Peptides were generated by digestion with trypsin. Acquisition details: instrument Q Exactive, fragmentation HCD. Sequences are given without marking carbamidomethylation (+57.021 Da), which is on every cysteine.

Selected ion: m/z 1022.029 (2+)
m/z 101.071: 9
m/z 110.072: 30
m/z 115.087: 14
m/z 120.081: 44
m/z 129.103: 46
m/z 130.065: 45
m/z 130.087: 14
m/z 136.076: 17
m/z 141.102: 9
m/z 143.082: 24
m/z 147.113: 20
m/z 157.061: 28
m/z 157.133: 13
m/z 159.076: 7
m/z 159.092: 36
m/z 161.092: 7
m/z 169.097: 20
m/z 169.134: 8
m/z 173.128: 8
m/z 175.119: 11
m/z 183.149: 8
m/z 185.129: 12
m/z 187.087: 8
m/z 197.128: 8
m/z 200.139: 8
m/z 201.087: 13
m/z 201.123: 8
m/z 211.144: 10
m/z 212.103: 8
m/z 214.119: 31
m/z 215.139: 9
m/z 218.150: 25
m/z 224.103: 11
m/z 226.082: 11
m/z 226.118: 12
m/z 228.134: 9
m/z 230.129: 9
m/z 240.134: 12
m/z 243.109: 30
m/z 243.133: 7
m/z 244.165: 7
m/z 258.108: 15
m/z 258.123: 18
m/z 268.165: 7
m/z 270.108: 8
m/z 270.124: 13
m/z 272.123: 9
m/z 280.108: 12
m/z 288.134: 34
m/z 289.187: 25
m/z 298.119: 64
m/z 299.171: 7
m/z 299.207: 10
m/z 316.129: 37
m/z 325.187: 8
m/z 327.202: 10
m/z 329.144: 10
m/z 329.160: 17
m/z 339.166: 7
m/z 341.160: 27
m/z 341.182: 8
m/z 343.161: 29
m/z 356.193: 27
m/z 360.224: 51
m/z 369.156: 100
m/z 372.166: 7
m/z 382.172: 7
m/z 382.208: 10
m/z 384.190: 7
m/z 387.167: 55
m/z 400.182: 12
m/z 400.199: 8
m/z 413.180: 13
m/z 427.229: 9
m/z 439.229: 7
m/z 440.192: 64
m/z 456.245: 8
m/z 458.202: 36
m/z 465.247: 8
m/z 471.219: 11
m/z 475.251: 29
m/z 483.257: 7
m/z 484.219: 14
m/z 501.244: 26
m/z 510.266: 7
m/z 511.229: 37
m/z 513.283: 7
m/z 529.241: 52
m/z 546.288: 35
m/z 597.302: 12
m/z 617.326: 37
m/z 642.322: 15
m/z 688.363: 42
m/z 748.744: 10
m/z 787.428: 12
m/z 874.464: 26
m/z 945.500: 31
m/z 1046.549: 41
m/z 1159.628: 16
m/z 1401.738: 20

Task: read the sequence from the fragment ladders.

Precursor: m/z 1022.029; charge: 2+; neutral mass: 2042.043 Da.

For the y series, read from the C-terminus and start from water plus a proton (19.018):
y1 147.113: +128.095 = K
y2 218.150: +71.037 = A
y3 289.187: +71.037 = A
y4 360.224: +71.037 = A
y5 475.251: +115.027 = D
y6 546.288: +71.037 = A
y7 617.326: +71.038 = A
y8 688.363: +71.037 = A
y9 787.428: +99.065 = V
y10 874.464: +87.036 = S
y11 945.500: +71.036 = A
y12 1046.549: +101.049 = T
y13 1159.628: +113.079 = L/I
y15 1401.738: +242.110 = a mass that would fit E + L/I, or N + Q
Beyond the last y ion, up to the whole peptide (MH+): 641.31 = an open gap

In the b series, reading runs from the N-terminus and begins at a proton (1.007):
b2 316.129: +315.122 = a mass that would fit E + W
b3 387.167: +71.038 = A
b4 458.202: +71.035 = A
b5 529.241: +71.039 = A
b6 642.322: +113.081 = L/I

The steps fix [gap 315.122]AAAL[gap 242.110]LTASVAAADAAAK, where a mass stands for residues that they leave open. Each L may be isoleucine.

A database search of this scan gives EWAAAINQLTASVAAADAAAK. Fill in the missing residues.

315.122 Da is EW, whose residues add up to 315.122.
242.110 Da is NQ, whose residues add up to 242.102.
The whole peptide comes to 2042.043 Da, against 2042.043 measured.

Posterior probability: 99%
Peak labels: y1 at 147.113; y2 at 218.150; y3 at 289.187; y4 at 360.224; y5 at 475.251; y6 at 546.288; y7 at 617.326; y8 at 688.363; y9 at 787.428; y10 at 874.464; y11 at 945.500; y12 at 1046.549; y13 at 1159.628; y15 at 1401.738; b2 at 316.129; b3 at 387.167; b4 at 458.202; b5 at 529.241; b6 at 642.322; y1-H2O at 129.103; y1-NH3 at 130.087; y2-H2O at 200.139; y2-NH3 at 201.123; b2-H2O at 298.119; b3-H2O at 369.156; b4-H2O at 440.192; b5-H2O at 511.229; a2 at 288.134; a5 at 501.244; internal-AA-CO at 115.087; internal-AA at 143.082; internal-AI-CO at 157.133; internal-AS at 159.076; internal-AI at 185.129; internal-LT-H2O at 197.128; internal-AAA at 214.119; internal-LT at 215.139; internal-IN at 228.134; internal-WA-CO at 230.129; internal-NQ at 243.109; internal-AAD at 258.108; internal-WA at 258.123; internal-AIN at 299.171; internal-AAAI at 327.202; internal-AAAD at 329.144; internal-WAA at 329.160; internal-INQ at 356.193; internal-WAAA at 400.199; internal-AINQ at 427.229; immonium Q at 101.071; immonium W at 159.092